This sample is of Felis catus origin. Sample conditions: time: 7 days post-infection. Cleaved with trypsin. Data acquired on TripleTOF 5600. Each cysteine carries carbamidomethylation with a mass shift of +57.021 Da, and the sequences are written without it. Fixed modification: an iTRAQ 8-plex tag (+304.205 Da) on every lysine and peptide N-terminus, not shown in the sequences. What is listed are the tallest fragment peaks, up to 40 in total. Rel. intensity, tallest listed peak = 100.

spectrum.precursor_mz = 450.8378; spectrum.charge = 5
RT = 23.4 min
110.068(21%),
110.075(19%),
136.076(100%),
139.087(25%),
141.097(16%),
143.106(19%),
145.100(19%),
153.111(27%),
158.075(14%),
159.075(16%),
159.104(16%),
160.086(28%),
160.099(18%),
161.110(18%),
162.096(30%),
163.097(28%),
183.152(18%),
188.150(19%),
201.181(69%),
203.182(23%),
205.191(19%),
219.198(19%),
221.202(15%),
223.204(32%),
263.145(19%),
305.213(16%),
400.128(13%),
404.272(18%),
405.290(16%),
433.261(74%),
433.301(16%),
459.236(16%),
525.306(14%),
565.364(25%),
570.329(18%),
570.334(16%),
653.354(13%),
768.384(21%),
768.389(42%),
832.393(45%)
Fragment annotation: y2+ +NK at 565.364; y9++ at 653.354; b2+ +QH at 570.329; b4+ +M[+15.9949]D at 832.393; b4-CH4SO+ at 768.389; intact tag at 305.213
Matches: {"QHM[+15.9949]DITGEENPLNK": "highly likely, 90%"}
PTMs: oxidation on M3 | Molecular formula: C81[13C]14H156N26[15N]2O32S | Calculated mass: 2249.1572 Da | Precursor error: -2.0 ppm | Share of listed intensity explained: 16% | Backbone bonds with an ion: 4 of 13 | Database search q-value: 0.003 | Organism: Felis catus | Measured neutral mass: 2249.153 Da